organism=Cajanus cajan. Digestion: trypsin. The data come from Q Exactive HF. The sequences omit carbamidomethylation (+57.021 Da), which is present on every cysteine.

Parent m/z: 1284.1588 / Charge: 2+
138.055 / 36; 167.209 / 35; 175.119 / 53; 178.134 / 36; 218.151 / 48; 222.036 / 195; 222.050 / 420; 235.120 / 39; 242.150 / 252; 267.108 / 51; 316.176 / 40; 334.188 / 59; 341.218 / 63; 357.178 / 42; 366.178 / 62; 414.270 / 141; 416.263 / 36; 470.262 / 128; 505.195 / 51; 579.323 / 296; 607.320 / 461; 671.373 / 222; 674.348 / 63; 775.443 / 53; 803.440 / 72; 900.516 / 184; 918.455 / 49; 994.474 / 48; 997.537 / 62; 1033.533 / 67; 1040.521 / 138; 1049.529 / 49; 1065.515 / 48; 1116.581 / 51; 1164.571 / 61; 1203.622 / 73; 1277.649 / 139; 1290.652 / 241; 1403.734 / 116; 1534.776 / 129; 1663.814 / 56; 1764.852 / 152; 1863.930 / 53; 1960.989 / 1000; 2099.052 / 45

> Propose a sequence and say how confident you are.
{"IQVEHPVTEMISSTDLIEEQIR": "very strong, 99%"}

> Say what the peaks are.
mz,ion
175.119,y1
416.263,y3
674.348,y5
900.516,y7
1116.581,y9
1203.622,y10
1290.652,y11
1403.734,y12
1534.776,y13
1663.814,y14
1764.852,y15
1863.930,y16
1960.989,y17
1049.529,y18^2+
242.150,b2
341.218,b3
470.262,b4
607.320,b5
803.440,b7
1033.533,b9
1164.571,b10
1277.649,b11
997.537,y8-H2O
1040.521,y18-H2O^2+
579.323,a5
775.443,a7
235.120,HP internal
267.108,EH internal
334.188,HPV internal
357.178,QVE internal
366.178,VEH internal

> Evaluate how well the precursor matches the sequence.
Referenced to the computed m/z of 1284.1547, the error is +3.2 ppm.